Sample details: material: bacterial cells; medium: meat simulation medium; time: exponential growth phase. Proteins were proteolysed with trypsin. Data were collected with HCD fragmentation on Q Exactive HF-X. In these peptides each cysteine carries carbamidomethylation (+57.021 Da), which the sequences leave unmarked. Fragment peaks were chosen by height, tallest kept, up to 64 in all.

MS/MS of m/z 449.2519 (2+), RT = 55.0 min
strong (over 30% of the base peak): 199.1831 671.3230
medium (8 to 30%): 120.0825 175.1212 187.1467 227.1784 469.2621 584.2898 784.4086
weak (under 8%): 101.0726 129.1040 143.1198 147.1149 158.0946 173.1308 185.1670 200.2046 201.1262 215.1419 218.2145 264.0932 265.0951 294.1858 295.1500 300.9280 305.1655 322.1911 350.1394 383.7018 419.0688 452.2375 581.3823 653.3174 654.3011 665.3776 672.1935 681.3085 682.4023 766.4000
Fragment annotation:
immonium F	120.0825
y1-NH3+	158.0946
int. LS-CO	173.1308
y1+	175.1212
a2+	199.1831
int. LS	201.1262
b2+	227.1784
int. FF	295.1500
y2-NH3+	305.1655
y2+	322.1911
int. SDF	350.1394
y6-H2O++	383.7018
y3-NH3+	452.2375
y3+	469.2621
y4+	584.2898
y5-H2O+	653.3174
y5-NH3+	654.3011
y5+	671.3230
y6-H2O+	766.4000
y6+	784.4086
Shortlist:
- LLSDFFR: 99%
Modifications: none; Elemental formula: C43H64N10O11; Theoretical neutral mass: 896.4756 Da; Precursor mass error: +15.2 ppm; Share of listed intensity explained: 88%; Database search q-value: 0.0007; Source protein: tRNA-specific adenosine deaminase (tadA, A0AAW9K3T5); Location: 143-149; Protein's organism: Carnobacterium maltaromaticum; Measured neutral mass: 896.489 Da